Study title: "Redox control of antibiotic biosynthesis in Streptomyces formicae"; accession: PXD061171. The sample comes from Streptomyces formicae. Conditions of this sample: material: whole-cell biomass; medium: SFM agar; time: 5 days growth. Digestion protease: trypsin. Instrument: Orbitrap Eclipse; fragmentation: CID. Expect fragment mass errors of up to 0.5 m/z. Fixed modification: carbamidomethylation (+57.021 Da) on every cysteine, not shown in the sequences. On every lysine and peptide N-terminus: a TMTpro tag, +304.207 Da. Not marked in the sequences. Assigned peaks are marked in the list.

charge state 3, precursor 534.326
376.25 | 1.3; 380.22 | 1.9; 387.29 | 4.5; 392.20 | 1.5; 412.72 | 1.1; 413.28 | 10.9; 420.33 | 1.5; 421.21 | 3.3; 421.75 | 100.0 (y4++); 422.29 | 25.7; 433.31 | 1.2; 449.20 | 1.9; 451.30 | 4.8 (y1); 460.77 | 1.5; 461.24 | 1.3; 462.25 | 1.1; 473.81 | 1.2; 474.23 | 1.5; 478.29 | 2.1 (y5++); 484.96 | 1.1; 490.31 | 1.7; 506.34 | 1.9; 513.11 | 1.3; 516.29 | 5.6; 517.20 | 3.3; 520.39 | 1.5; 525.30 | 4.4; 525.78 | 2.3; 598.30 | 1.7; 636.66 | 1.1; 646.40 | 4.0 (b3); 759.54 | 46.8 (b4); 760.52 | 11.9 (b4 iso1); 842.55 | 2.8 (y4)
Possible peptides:
- DLLIPFM[+15.9949]K, 0.99
Mods: oxidation on M7
Chemical formula: C63[13C]14H127N11[15N]4O18S
Monoisotopic mass: 1599.9555 Da
Share of listed intensity explained: 66%
Cleavages seen: 3 of 7
Measured neutral mass: 1599.956 Da